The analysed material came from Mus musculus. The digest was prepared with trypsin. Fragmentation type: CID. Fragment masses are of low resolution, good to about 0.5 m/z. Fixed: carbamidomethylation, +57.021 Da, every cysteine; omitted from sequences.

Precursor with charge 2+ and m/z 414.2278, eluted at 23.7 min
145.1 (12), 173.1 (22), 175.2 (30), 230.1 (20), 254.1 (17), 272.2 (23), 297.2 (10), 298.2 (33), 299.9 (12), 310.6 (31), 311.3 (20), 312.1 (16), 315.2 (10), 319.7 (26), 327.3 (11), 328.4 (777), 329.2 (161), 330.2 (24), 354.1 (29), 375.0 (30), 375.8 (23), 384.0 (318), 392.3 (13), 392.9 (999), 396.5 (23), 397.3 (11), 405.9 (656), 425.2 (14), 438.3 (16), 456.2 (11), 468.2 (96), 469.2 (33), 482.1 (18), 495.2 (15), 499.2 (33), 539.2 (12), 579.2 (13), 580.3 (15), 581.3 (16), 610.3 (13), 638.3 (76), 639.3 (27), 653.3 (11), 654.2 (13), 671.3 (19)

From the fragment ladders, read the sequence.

A neutral mass of 826.441 Da follows from the precursor at m/z 414.2278 with charge 2+.

We read the y series from the C-terminus, starting from water plus a proton (19.018):
y1 175.2: +156.2 = R
y2 272.2: +97.0 = P
y3 329.2: +57.0 = G
MH+ exceeds the last y ion by 498.2, corresponding to an open gap

In the b series, reading runs from the N-terminus and begins at a proton (1.007):
b? 173.1: +172.1 = possibly A + T, or D + G
b? 230.1: +57.0 = G
b? 499.2: +269.1 = possibly L/I + R
Mass difference, last b ion to MH+ minus H2O: 310.2 = possibly F + Y, or M(+15.99) + Y

Together the steps give <gap 172.1>G<gap 269.1>GPR, with each open stretch written as its mass.

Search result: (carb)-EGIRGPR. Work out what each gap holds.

172.1: (carb)-E, 172.048 by calculation
269.1: IR, 269.185 by calculation
Its calculated mass is 826.441 Da, and the precursor gives 826.441.

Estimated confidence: 90%
Ions assigned:
175.2  y1
272.2  y2
329.2  y3
328.4  y6(2+)
173.1  b1
230.1  b2
499.2  b4
468.2  y4-NH3
638.3  y6-NH3
469.2  y4-NH3 isotope
639.3  y6-NH3 isotope